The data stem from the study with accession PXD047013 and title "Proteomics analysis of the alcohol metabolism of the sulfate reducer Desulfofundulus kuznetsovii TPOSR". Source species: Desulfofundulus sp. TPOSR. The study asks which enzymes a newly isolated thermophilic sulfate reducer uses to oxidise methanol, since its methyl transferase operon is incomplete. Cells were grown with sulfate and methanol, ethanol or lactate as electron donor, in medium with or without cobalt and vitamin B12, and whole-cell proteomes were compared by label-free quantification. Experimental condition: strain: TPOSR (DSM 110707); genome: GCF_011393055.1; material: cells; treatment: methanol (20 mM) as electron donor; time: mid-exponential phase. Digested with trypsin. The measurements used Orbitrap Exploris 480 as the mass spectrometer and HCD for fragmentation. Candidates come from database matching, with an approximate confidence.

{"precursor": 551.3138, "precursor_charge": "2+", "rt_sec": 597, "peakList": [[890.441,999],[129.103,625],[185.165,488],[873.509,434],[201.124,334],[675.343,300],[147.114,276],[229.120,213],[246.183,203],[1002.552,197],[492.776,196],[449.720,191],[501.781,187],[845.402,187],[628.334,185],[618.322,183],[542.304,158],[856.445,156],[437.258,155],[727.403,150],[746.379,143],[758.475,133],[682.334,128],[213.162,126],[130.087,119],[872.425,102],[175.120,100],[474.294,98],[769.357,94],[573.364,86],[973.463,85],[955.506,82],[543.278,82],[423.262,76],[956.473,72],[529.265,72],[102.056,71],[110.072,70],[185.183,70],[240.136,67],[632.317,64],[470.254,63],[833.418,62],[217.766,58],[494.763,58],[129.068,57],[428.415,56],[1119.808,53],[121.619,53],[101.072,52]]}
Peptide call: VEDGKVVEVK [almost certain]
Modifications: none | Theoretical neutral mass: 1100.6077 Da | Precursor error: +4.8 ppm | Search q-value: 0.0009 | From protein: Anaerobic selenocysteine-containing dehydrogenase (SAMN02745219_01130, A0A1M6E7A2) | Precursor neutral mass: 1100.613 Da | Order taken from the database: G4-K5
Ion assignments: [(102.056, "Imm-E"), (129.103, "y1-H2O"), (130.087, "y1-NH3"), (147.114, "y1"), (201.124, "a2"), (229.120, "b2"), (246.183, "y2"), (437.258, "y8++"), (474.294, "y4"), (492.776, "y9-H2O++"), (501.781, "y9++"), (529.265, "b5"), (542.304, "prec-H2O++"), (573.364, "y5"), (628.334, "b6"), (727.403, "b7"), (758.475, "y7"), (856.445, "b8"), (873.509, "y8"), (955.506, "b9"), (1002.552, "y9")]